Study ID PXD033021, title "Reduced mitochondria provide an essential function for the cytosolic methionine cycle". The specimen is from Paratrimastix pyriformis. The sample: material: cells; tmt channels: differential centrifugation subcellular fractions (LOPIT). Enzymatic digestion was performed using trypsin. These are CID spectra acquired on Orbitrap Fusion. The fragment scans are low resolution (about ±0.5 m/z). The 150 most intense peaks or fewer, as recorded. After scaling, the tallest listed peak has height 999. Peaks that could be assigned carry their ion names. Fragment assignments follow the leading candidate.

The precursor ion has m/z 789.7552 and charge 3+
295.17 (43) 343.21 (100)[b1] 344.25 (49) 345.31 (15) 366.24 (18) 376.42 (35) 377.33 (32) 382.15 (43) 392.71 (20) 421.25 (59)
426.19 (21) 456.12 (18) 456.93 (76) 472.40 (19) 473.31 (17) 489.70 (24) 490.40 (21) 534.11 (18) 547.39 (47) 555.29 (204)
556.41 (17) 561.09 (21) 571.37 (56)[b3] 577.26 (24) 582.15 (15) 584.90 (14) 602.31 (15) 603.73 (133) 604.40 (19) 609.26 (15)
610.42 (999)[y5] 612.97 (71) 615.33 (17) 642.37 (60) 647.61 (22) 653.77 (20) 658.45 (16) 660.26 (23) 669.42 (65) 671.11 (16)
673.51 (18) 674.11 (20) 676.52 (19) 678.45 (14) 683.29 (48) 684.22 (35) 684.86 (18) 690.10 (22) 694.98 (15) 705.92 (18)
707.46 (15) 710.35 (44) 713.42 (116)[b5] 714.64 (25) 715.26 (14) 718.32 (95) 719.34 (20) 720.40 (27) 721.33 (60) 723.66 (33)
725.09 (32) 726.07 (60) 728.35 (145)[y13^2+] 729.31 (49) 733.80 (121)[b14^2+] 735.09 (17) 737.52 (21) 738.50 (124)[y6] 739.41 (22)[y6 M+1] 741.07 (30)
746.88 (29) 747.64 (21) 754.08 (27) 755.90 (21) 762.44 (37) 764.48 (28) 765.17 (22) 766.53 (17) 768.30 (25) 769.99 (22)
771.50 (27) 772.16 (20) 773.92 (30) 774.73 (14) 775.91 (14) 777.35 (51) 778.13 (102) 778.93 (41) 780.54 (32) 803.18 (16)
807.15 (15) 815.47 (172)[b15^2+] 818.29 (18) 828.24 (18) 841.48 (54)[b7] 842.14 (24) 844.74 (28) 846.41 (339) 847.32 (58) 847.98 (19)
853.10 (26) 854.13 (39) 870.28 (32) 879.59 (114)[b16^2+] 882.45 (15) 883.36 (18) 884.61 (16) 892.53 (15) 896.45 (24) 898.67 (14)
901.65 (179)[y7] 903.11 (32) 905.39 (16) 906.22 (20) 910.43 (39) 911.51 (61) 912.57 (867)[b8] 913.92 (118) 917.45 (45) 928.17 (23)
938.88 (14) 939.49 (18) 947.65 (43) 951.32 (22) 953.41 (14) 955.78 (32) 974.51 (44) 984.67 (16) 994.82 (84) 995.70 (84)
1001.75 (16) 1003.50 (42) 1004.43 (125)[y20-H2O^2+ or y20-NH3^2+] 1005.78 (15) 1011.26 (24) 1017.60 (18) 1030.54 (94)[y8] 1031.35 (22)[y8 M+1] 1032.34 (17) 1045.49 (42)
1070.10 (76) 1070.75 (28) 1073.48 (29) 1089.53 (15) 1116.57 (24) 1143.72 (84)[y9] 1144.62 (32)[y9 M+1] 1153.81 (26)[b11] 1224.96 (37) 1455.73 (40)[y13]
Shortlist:
1. [TMT6plex]-IEVAAAGAPGSALEYQPFHPL (prob. 99%)
Molecular formula: C107[13C]4H168N25[15N]O31
Calculated mass: 2366.2473 Da
Precursor mass error: -1.5 ppm
Intensity explained: 43%
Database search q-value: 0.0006
Protein match: inositol-3-phosphate synthase (PAPYR_1227, A0ABQ8USF5)
Residues: 441-461
Observed mass: 2366.244 Da
Cleavage: one end was not made by the enzyme